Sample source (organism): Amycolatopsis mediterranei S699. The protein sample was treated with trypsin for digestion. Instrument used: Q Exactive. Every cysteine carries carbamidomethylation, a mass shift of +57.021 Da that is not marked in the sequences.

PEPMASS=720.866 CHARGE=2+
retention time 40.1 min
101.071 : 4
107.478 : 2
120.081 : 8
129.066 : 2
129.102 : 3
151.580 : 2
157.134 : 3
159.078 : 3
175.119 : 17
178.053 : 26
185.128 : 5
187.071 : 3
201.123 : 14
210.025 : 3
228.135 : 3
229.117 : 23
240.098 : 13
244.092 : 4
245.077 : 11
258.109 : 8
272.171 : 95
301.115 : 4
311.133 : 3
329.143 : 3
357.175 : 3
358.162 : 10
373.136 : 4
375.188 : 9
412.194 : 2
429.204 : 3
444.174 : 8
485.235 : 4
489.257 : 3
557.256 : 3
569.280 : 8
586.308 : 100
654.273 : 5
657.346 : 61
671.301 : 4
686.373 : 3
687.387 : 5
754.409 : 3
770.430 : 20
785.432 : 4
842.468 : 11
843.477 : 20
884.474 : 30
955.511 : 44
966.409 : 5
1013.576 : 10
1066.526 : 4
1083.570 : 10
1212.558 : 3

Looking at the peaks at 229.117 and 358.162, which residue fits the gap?
Observed difference: 129.045. Matching residue: glutamate (E). Residue mass: 129.043.

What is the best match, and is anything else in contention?
* LDEQANLAPWQR [firm]

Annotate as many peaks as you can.
101.071,immonium Q
157.134,int(LA-CO)
175.119,y1
185.128,int(LA)
201.123,a2
228.135,int(NL)
229.117,b2
240.098,int(EQ-H2O)
245.077,int(DE)
258.109,int(EQ)
311.133,int(EQA-H2O)
329.143,int(EQA)
358.162,b3
373.136,int(DEQ)
444.174,int(DEQA)
489.257,y3
557.256,b5
569.280,y4-NH3
586.308,y4
654.273,b6-NH3
657.346,y5
671.301,b6
770.430,y6
884.474,y7
955.511,y8
1083.570,y9

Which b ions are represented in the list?
b2, b3, b5 and b6.

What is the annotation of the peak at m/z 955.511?
The signal at m/z 955.511 is annotated y8: the last 8 residues (ANLAPWQR), charge 1+.

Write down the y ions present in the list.
y1, y3, y4, y5, y6, y7, y8 and y9.

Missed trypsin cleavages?
Count: 0.